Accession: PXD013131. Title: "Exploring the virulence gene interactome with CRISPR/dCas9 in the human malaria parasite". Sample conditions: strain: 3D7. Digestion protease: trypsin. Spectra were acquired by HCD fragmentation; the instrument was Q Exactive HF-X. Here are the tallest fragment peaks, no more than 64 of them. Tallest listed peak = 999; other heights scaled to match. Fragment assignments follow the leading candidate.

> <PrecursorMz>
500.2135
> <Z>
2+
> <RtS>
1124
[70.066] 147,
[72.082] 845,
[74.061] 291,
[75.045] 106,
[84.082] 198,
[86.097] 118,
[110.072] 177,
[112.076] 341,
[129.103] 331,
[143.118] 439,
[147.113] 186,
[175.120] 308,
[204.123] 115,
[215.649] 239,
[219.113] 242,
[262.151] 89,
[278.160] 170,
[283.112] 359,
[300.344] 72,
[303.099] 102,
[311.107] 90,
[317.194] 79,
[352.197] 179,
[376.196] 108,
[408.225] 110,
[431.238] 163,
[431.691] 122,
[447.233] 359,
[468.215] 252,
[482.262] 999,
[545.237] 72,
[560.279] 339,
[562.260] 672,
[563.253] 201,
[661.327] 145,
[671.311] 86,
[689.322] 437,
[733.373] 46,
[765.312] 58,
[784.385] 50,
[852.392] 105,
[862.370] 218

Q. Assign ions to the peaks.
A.
y1	175.120
y3	317.194
y4	431.238
y5	560.279
y6	689.322
y7	852.392
b2	311.107
y6-18	671.311
a2	283.112
parent-64(2+)	468.215

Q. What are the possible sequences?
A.
1. M(ox)YEENAAR, probability 99%

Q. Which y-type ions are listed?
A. y1, y3, y4, y5, y6 and y7.